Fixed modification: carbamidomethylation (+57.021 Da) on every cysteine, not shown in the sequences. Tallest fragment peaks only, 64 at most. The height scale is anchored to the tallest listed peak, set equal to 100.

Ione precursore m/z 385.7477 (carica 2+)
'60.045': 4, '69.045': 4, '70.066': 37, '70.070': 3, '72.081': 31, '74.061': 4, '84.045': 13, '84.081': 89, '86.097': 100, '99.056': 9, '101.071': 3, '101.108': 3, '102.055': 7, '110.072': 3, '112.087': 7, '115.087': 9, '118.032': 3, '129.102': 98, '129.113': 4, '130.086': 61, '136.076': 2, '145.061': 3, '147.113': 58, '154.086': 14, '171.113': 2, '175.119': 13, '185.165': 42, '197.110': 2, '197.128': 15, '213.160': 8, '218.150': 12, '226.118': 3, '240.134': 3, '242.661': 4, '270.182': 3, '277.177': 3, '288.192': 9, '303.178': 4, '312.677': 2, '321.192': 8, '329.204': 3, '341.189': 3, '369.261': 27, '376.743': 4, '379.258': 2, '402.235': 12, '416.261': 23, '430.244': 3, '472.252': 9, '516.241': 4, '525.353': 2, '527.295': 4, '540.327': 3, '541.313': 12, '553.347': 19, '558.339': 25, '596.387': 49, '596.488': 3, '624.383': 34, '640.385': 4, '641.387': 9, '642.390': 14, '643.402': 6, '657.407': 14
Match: LVRPSAK
Confidence: 99%
Modifications: none
Error: -0.2 ppm
Matched intensity: 77%
Backbone bonds with an ion: 5 of 6
Identified fragments:
'60.045': 4 "imm(S)", '69.045': 4 "?", '70.066': 37 "imm(P)", '70.070': 3 "?", '72.081': 31 "imm(V)", '74.061': 4 "?", '84.045': 13 "?", '84.081': 89 "imm(K-NH3)", '86.097': 100 "imm(L/I)", '99.056': 9 "?", '101.071': 3 "?", '101.108': 3 "imm(K)", '102.055': 7 "?", '110.072': 3 "?", '112.087': 7 "imm(R-NH3)", '115.087': 9 "?", '118.032': 3 "?", '129.102': 98 "y1-H2O", '129.113': 4 "imm(R)", '130.086': 61 "y1-NH3", '136.076': 2 "?", '145.061': 3 "?", '147.113': 58 "y1", '154.086': 14 "?", '171.113': 2 "?", '175.119': 13 "?", '185.165': 42 "a2", '197.110': 2 "?", '197.128': 15 "?", '213.160': 8 "b2", '218.150': 12 "y2", '226.118': 3 "?", '240.134': 3 "?", '242.661': 4 "?", '270.182': 3 "?", '277.177': 3 "b5(2+)", '288.192': 9 "?", '303.178': 4 "?", '312.677': 2 "?", '321.192': 8 "?", '329.204': 3 "y6(2+)", '341.189': 3 "?", '369.261': 27 "b3", '376.743': 4 "parent-H2O(2+)", '379.258': 2 "?", '402.235': 12 "y4", '416.261': 23 "?", '430.244': 3 "?", '472.252': 9 "?", '516.241': 4 "?", '525.353': 2 "a5", '527.295': 4 "?", '540.327': 3 "y5-H2O", '541.313': 12 "y5-NH3", '553.347': 19 "b5", '558.339': 25 "y5", '596.387': 49 "a6", '596.488': 3 "?", '624.383': 34 "b6", '640.385': 4 "y6-NH3", '641.387': 9 "?", '642.390': 14 "?", '643.402': 6 "?", '657.407': 14 "y6"

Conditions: The sample was taken from Amycolatopsis mediterranei S699. Conditions of this sample: material: cells. The proteins underwent trypsin digestion. Analysis was carried out on Q Exactive.